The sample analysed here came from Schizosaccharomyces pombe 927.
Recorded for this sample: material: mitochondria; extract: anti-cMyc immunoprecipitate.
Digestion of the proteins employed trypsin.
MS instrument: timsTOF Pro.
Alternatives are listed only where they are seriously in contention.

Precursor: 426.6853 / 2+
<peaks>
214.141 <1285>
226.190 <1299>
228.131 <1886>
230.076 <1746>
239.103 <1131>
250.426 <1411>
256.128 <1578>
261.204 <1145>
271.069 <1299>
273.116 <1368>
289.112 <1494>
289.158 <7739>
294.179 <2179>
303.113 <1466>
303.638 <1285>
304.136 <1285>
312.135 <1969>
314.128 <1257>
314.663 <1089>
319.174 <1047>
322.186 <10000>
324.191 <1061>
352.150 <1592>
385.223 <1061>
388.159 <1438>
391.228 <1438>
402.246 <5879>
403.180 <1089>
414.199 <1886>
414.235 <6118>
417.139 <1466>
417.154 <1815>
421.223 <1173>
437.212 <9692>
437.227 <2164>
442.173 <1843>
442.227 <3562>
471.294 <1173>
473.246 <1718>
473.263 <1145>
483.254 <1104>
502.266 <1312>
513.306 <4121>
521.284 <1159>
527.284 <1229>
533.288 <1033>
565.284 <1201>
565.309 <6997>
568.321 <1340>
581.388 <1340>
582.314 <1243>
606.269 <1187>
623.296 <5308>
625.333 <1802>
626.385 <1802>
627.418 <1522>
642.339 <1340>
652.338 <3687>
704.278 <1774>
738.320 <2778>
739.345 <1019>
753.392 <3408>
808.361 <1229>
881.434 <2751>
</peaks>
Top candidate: GGDWDFR
Probability: 0.98
Alternatives: none close
PTMs: none
Calculated monoisotopic mass: 851.3562 Da
Precursor mass error: -0.2 ppm
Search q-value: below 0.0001
Species: Schizosaccharomyces pombe
Observed mass: 851.356 Da
Fragment annotation:
ion	m/z
y(2)	322.186
y(3)	437.212
y(4)	623.296
y(5)	738.320
b(3)	230.076
int. DWD	417.139
y(4)-NH3++	303.638
y(4)-NH3	606.269